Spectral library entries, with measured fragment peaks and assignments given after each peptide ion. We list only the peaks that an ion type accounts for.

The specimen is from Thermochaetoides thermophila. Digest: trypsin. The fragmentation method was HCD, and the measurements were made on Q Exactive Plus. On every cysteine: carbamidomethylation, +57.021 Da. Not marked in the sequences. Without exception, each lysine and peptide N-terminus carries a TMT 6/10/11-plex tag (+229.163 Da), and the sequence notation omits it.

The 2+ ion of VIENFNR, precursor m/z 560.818
(112.087,0.156) "imm R-NH3"
(120.081,0.472) "imm F"
(158.092,0.161) "y1-NH3"
(175.119,0.765) "y1"
(230.170,1.000) "cleaved tag"
(262.118,0.066) "NF internal"
(272.135,0.217) "y2-NH3"
(289.161,0.083) "y2"
(301.243,0.361) "a1"
(329.238,0.560) "b1"
(436.229,0.066) "y3"
(442.322,0.403) "b2"
(533.245,0.155) "y4-NH3"
(543.370,0.075) "a3"
(550.272,0.432) "y4"
(551.817,0.130) "p-H2O++"
(552.307,0.415) "p-NH3++"
(571.364,0.599) "b3"
(657.414,0.107) "a4"
(679.311,0.218) "y5"
(685.407,0.923) "b4"
(775.371,0.065) "y6-NH3"
(792.399,0.673) "y6"
(804.481,0.166) "a5"
(832.476,0.285) "b5"
(946.515,0.190) "b6"
Chance of being right: 0.99

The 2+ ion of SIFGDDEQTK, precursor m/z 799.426
(230.169,1.000) "cleaved tag"
(289.207,0.117) "a1"
(317.201,0.556) "b1"
(376.275,0.389) "y1"
(402.290,0.194) "a2"
(412.274,0.061) "b2-H2O"
(430.285,0.508) "b2"
(477.322,0.291) "y2"
(549.359,0.107) "a3"
(577.353,0.286) "b3"
(588.354,0.052) "y3-NH3"
(605.381,0.256) "y3"
(634.376,0.098) "b4"
(716.411,0.066) "y4-H2O"
(734.423,0.615) "y4"
(749.401,0.535) "b5"
(790.420,0.559) "p-H2O++"
(849.449,0.521) "y5"
(864.430,0.609) "b6"
(964.478,0.121) "y6"
(993.470,0.294) "b7"
(1004.477,0.043) "y7-NH3"
(1021.499,0.436) "y7"
(1093.531,0.072) "a8"
(1121.529,0.231) "b8"
(1150.546,0.038) "y8-H2O"
(1168.565,0.671) "y8"
(1194.574,0.046) "a9"
(1204.571,0.049) "b9-H2O"
(1222.574,0.127) "b9"
(1281.649,0.266) "y9"
Chance of being right: 0.99

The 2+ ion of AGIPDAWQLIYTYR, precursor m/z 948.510
(136.075,0.082) "imm Y"
(159.091,0.166) "imm W"
(175.118,0.211) "y1"
(230.170,0.488) "cleaved tag"
(273.212,0.172) "a1"
(284.123,0.048) "PDA internal"
(301.206,0.248) "b1"
(315.144,0.050) "WQ internal"
(321.155,0.069) "y2-NH3"
(330.233,0.058) "a2"
(338.181,0.047) "y2"
(358.228,0.784) "b2"
(422.202,0.048) "y3-NH3"
(439.230,0.060) "y3"
(443.317,0.821) "a3"
(471.312,1.000) "b3"
(585.265,0.055) "y4-NH3"
(598.261,0.071) "PDAWQ internal"
(602.293,0.121) "y4"
(683.392,0.441) "b5"
(711.344,0.095) "PDAWQL internal"
(715.377,0.075) "y5"
(754.428,0.332) "b6"
(828.459,0.093) "y6"
(939.508,0.085) "p-H2O++"
(940.508,0.207) "b7"
(956.524,0.169) "y7"
(1068.564,0.152) "b8"
(1142.600,0.094) "y8"
(1181.651,0.118) "b9"
(1213.634,0.542) "y9"
(1294.737,0.072) "b10"
(1328.669,0.041) "y10"
(1329.669,0.044) "y10 M+1"
(1425.714,0.665) "y11"
Chance of being right: 0.99

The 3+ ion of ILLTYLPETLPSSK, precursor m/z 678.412
(136.075,0.104) "imm Y"
(199.107,0.042) "PE-CO internal"
(227.102,0.112) "PE internal"
(230.170,0.096) "cleaved tag"
(310.139,0.306) "PET-H2O internal"
(324.199,0.117) "y4++"
(328.149,0.114) "PET internal"
(343.254,0.035) "b1"
(376.275,0.158) "y1"
(399.224,0.064) "TLPS internal"
(456.338,0.052) "b2"
(463.307,0.109) "y2"
(550.339,0.146) "y3"
(569.421,0.083) "b3"
(629.380,0.027) "y4-H2O"
(647.392,1.000) "y4"
(652.459,0.099) "b4-H2O"
(670.469,0.188) "b4"
(760.476,0.050) "y5"
(805.538,0.035) "a5"
(815.522,0.105) "b5-H2O"
(833.533,0.367) "b5"
(861.524,0.039) "y6"
(918.622,0.030) "a6"
(946.616,0.509) "b6"
(1087.618,0.052) "y8"
Chance of being right: 0.99

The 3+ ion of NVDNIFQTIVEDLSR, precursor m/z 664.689
(101.071,0.047) "imm Q"
(120.080,0.517) "imm F"
(175.118,0.078) "y1"
(187.144,0.044) "TI-CO internal"
(212.102,0.078) "QT-H2O internal"
(215.138,0.026) "TI internal"
(229.118,0.035) "VE internal"
(230.113,0.031) "QT internal"
(230.170,0.040) "cleaved tag"
(245.123,0.026) "y2-NH3"
(262.149,0.029) "y2"
(276.133,0.105) "FQ internal"
(344.144,0.043) "VED internal"
(344.212,0.059) "b1"
(375.234,0.197) "y3"
(443.280,0.086) "b2"
(466.754,0.026) "y8++"
(490.260,0.127) "y4"
(521.779,0.051) "y9-H2O++"
(558.307,0.222) "b3"
(619.303,0.238) "y5"
(644.356,0.030) "a4"
(672.350,1.000) "b4"
(718.371,0.725) "y6"
(757.438,0.201) "a5"
(785.434,0.900) "b5"
(831.455,0.283) "y7"
(904.500,0.032) "a6"
(914.487,0.037) "b6-H2O"
(915.479,0.030) "b6-NH3"
(932.502,0.774) "b6"
(1042.549,0.075) "b7-H2O"
(1043.539,0.140) "b7-NH3"
(1060.561,0.306) "b7"
(1143.596,0.095) "b8-H2O"
(1161.609,0.041) "b8"
(1189.619,0.025) "y10-H2O"
(1207.627,0.090) "y10"
Chance of being right: 0.99